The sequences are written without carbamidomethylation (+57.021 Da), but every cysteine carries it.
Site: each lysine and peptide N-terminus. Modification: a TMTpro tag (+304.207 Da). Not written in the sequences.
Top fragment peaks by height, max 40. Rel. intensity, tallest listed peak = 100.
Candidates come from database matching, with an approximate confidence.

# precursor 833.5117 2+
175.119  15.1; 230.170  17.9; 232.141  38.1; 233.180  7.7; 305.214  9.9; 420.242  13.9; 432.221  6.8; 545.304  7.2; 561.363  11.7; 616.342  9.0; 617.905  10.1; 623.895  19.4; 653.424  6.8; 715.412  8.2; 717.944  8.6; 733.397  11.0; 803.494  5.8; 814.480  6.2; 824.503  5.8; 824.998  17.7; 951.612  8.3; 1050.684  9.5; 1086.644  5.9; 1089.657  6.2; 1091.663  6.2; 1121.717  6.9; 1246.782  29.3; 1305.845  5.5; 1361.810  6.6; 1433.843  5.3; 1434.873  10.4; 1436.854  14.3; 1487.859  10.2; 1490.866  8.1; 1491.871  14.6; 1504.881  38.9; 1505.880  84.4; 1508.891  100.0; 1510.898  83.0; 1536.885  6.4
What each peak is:
y1	175.119
y2	232.141
y4	432.221
y5	545.304
y6	616.342
y7	715.412
y8	814.480
y9	1246.782
y9^2	623.895
b1	420.242
b3	951.612
b4	1050.684
b5	1121.717
b5^2	561.363
b6^2	617.905
b7	1305.845
b7^2	653.424
b8	1434.873
b8^2	717.944
p-18^2	824.503
p-17^2	824.998
intact tag	305.214
Putative peptide: DKVVALAEGR
Confidence: 99%
Modified residues: only the fixed ones; Calculated mass: 1665.0070 Da; Precursor mass error: +1.1 ppm; Share of listed intensity explained: 38%; Bond coverage: 9 of 9; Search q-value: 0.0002; Protein match: ADP-ribosylation factor GTPase-activating protein 1 (ARFGAP1, Q8N6T3); Protein's organism: Homo sapiens; Precursor neutral mass: 1665.009 Da

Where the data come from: The proteins underwent trypsin digestion. Note that fragmentation was by HCD.